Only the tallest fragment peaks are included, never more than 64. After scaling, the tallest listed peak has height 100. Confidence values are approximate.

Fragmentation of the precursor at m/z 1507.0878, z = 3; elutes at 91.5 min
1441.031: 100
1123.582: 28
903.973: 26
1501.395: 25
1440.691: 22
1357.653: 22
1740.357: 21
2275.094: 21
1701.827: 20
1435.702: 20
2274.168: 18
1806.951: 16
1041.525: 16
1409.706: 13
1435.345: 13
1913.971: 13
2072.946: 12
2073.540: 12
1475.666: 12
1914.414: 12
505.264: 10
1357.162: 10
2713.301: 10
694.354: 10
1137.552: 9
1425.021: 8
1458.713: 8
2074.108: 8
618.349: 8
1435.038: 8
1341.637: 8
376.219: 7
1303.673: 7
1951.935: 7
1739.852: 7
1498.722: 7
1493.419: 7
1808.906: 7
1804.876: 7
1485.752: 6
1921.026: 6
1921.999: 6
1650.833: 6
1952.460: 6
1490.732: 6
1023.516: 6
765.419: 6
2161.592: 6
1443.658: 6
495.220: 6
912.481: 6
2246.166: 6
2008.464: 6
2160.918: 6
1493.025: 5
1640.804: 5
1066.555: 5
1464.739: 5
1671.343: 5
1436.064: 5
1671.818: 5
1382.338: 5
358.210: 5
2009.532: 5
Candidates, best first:
* AKPGPQDTVERPFYDLWASDNPLDRPLVGQDEFFLEQTK (prob. 90%)
Molecular formula: C205H304N52O64; Calculated monoisotopic mass: 4518.2132 Da; Precursor error: +6.3 ppm; Matched intensity: 48%; From protein: Ribosome biogenesis protein NOP53 (NOP53, Q9NZM5); Protein positions: 180-218; Taxon: Homo sapiens; Measured neutral mass: 4518.242 Da; Order not fixed by the main ion series: A1-D7, T8-E10, R11-D15, L16-D20, P22-L23, P26-L27, G29-D31, Q37-K39
Fragment ions: 1123.582: y19 2+; 903.973: y15 2+; 1501.395: parent-NH3 3+; 1440.691: y12; 1357.653: b24 2+ iso1; 1740.357: y29-NH3 2+; 1701.827: b15; 1806.951: y15; 1041.525: y8; 1409.706: y24 2+; 505.264: y4; 1357.162: b24 2+; 2713.301: b24; 694.354: b7; 1137.552: b20 2+; 1458.713: y25-NH3 2+; 618.349: y5; 1341.637: y11; 376.219: y3; 1739.852: b31 2+; 1804.876: y30-NH3 2+; 1921.999: y16; 1650.833: y14; 1023.516: b10; 765.419: y6; 495.220: int. PGPQD; 912.481: y7; 2246.166: y19; 1066.555: y18 2+; 358.210: y3-H2O

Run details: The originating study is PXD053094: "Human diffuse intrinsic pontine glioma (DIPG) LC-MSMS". The sample was prepared from Homo sapiens. Experimental condition: material: anti-Flag immunoprecipitate from whole-cell lysate; extract: Flag affinity pull-down, SDS-PAGE gel bands. The proteins underwent trypsin digestion. Fragment spectra were generated by HCD and measured on Q Exactive HF.